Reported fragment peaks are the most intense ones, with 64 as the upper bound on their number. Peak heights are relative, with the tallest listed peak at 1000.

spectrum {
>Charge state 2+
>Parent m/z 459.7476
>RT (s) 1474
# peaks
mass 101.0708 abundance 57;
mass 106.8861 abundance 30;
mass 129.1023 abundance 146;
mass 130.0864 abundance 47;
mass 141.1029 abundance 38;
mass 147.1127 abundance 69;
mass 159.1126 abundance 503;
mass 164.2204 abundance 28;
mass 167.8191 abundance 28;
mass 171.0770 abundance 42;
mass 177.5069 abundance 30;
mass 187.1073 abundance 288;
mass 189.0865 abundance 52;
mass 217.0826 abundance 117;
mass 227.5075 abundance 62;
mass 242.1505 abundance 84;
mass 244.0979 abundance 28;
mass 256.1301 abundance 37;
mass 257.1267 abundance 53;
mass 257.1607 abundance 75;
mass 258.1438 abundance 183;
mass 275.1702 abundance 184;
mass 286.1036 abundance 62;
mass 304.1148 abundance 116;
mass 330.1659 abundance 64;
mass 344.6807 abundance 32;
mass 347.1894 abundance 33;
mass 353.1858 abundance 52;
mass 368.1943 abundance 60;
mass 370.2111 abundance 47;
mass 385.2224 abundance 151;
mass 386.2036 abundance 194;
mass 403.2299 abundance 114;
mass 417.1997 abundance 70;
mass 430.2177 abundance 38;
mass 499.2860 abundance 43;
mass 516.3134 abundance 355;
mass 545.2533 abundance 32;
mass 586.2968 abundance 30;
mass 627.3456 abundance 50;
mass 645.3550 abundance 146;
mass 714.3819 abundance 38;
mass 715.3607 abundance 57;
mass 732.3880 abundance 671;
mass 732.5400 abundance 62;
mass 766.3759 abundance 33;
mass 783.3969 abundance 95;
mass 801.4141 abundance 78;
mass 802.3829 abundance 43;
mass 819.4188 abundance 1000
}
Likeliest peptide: VSSEIQQK (0.99)
Modified residues: none; Formula: C38H67N11O15; Monoisotopic mass: 917.4818 Da; Precursor mass error: -1.3 ppm; Explained intensity: 82%; Bond coverage: 7 of 7; Protein: Mitochondrial escape protein 2 (YME2, P32843); Location: 45-52; Protein's organism: Saccharomyces cerevisiae; Cleavage: one end was not made by the enzyme; Order not shown by the fragments: none
What each peak is:
147.1127 y(1)
275.1702 y(2)
403.2299 y(3)
516.3134 y(4)
645.3550 y(5)
732.3880 y(6)
819.4188 y(7)
187.1073 b(2)
129.1023 y(1)-H2O
130.0864 y(1)-NH3
257.1607 y(2)-H2O
258.1438 y(2)-NH3
386.2036 y(3)-NH3
499.2860 y(4)-NH3
627.3456 y(5)-H2O
714.3819 y(6)-H2O
715.3607 y(6)-NH3
801.4141 y(7)-H2O
256.1301 b(3)-H2O
159.1126 a(2)
189.0865 int. SE-CO
217.0826 int. SE
242.1505 int. IQ
286.1036 int. SSE-H2O
304.1148 int. SSE
330.1659 int. SEI
417.1997 int. SSEI
101.0708 imm. Q

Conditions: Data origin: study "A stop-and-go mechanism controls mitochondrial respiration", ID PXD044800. Material from Saccharomyces cerevisiae was analysed. Sample details: material: mitochondria. The digest was prepared with trypsin. For these measurements the instrument was Orbitrap Exploris 480.